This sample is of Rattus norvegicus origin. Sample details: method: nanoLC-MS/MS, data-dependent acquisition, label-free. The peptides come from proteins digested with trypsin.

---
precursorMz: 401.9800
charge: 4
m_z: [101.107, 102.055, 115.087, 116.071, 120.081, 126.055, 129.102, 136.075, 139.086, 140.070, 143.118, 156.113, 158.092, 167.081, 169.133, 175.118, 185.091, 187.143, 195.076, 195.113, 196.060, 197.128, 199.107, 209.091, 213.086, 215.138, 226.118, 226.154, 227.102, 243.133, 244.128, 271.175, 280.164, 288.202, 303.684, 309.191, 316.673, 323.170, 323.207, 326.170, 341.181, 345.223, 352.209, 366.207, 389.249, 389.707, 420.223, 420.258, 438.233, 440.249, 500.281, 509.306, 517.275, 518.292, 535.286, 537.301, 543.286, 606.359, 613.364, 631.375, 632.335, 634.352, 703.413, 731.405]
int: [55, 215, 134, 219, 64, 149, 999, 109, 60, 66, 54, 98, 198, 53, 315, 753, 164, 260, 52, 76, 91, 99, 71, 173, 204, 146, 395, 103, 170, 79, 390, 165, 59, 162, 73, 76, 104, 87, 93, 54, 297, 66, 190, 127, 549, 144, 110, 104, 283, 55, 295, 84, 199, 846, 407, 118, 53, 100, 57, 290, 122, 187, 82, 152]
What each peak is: 101.107 -> a1, 102.055 -> E immonium, 158.092 -> y1-NH3, 169.133 -> internal PV-CO, 175.118 -> y1, 185.091 -> internal DP-CO, 187.143 -> internal TI-CO, 195.113 -> internal PP, 197.128 -> internal PV, 213.086 -> internal DP, 215.138 -> internal TI, 226.118 -> b2-H2O, 226.154 -> internal PK, 227.102 -> b2-NH3, 243.133 -> internal IE, 244.128 -> b2, 271.175 -> y2-NH3, 288.202 -> y2, 323.170 -> b3-H2O, 323.207 -> internal PPK, 341.181 -> b3, 389.249 -> y3, 389.707 -> b7 2+, 420.223 -> b4-H2O, 420.258 -> internal PPPK, 438.233 -> b4, 440.249 -> internal KDPV, 500.281 -> y4-H2O, 517.275 -> b5-H2O, 518.292 -> y4, 535.286 -> b5, 537.301 -> internal PKDPV, 613.364 -> y5-H2O, 631.375 -> y5, 632.335 -> internal PPPKDP, 634.352 -> internal PPKDPV
ID: KDPPPKDPVIETIR
Estimated confidence: firm
Formula: C72H121N19O22; Monoisotopic mass: 1603.8934 Da; Matched intensity: 69%; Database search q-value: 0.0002; Observed mass: 1603.891 Da; Order taken from the database: K1-D2, K6-D7, P8-V9